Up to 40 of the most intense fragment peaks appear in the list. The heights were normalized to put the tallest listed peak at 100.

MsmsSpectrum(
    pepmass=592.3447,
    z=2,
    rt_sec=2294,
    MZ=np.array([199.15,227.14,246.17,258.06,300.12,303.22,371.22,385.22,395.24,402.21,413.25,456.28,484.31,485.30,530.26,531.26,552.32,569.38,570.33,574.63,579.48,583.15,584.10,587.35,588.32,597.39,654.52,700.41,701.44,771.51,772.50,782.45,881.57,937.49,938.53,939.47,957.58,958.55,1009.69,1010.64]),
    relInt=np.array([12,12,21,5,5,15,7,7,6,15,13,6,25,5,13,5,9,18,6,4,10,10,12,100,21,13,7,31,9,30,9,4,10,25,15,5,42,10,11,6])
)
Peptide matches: {"LLGEAIGQVQR": "firm, 99%"}
Modifications: none
Chemical formula: C51H90N16O16
Matched intensity: 76%
Bonds covered: 8 of 10
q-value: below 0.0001
Precursor neutral mass: 1182.675 Da
Residues the ladder does not order: G3-E4
Peak assignments:
* 199.15 = a2
* 227.14 = b2
* 303.22 = y2
* 395.24 = b4-H2O
* 402.21 = y3
* 413.25 = b4
* 456.28 = a5
* 484.31 = b5
* 485.30 = b5 13C
* 530.26 = y4
* 531.26 = y4 13C
* 569.38 = a6 or y5-H2O
* 587.35 = y5
* 588.32 = y5 13C
* 597.39 = b6
* 654.52 = b7
* 700.41 = y6
* 701.44 = y6 13C
* 771.51 = y7
* 772.50 = y7 13C
* 782.45 = b8
* 881.57 = b9
* 957.58 = y9
* 958.55 = y9 13C
* 1009.69 = b10
* 1010.64 = b10 13C

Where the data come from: organism=Cutibacterium granulosum DSM 20700. Digestion was done with trypsin. Spectra were acquired by CID fragmentation; the instrument was Orbitrap Fusion Lumos. Fragment tolerance: 0.5 m/z.